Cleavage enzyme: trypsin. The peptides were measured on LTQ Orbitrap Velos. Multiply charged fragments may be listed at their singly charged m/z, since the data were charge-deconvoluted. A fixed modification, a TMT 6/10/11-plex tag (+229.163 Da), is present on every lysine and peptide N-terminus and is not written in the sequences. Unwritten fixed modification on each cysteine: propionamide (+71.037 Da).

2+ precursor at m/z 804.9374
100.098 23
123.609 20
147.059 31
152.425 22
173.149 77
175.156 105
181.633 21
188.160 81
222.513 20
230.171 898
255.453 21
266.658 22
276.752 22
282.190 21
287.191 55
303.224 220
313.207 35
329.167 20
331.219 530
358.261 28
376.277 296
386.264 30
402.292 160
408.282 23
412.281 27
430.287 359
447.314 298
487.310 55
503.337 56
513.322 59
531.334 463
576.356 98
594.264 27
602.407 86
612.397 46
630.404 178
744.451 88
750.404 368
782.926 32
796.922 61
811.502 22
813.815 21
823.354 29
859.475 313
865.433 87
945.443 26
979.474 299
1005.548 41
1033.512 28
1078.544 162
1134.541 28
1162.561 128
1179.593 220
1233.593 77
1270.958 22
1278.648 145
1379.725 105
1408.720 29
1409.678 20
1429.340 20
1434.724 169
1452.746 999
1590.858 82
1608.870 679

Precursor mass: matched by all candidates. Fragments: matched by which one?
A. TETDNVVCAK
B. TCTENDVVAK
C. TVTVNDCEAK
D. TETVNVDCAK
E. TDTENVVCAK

C (TVTVNDCEAK).

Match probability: 99%
Ion assignments:
cleaved tag 230.171
a_1 303.224
b_1 331.219
y_1 376.277
a_2 402.292
b_2-H2O 412.281
b_2 430.287
y_2 447.314
a_3 503.337
b_3-H2O 513.322
b_3 531.334
y_3 576.356
a_4 602.407
b_4-H2O 612.397
b_4 630.404
b_5 744.451
y_4 750.404
b_6 859.475
y_5 865.433
y_6 979.474
b_7 1033.512
y_7 1078.544
b_8 1162.561
y_8 1179.593
b_9 1233.593
y_9 1278.648
parent 1608.870